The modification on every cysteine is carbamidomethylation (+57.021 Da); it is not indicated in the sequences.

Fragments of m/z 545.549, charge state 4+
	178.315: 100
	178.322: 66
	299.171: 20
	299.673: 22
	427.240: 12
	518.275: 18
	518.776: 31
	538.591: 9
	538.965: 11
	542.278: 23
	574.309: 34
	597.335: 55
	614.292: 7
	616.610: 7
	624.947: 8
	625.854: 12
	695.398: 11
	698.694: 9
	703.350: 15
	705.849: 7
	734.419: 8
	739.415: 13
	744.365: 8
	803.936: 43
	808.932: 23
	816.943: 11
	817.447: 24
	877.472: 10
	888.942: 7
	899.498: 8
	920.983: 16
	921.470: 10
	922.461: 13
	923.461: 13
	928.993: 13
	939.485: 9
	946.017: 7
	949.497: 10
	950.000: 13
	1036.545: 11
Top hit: HKGSFENLSVAIVGDILHSR (confidence 90%)
Formula: C96H155N29O29 | Explained intensity: 27% | Observed mass: 2178.167 Da | Order not fixed by the main ion series: H1-K2, N7-L8, S9-L17, H18-R20
Fragment matches:
ion	m/z
c4	427.24
c5	574.31
z12²⁺	625.85
c6	703.35
z14²⁺	739.42
z15²⁺	803.94
z16²⁺	877.47
c17²⁺	899.50
z17²⁺	920.98
y17²⁺	928.99
z18²⁺	949.50
z18²⁺ iso1	950.00

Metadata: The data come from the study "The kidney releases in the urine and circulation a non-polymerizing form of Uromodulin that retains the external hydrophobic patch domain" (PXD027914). Experimental condition: organism: Homo sapiens; method: Orbitrap Fusion Lumos, trypsin digest, EThcD. Proteolytic enzyme: trypsin. Fragmentation used: EThcD.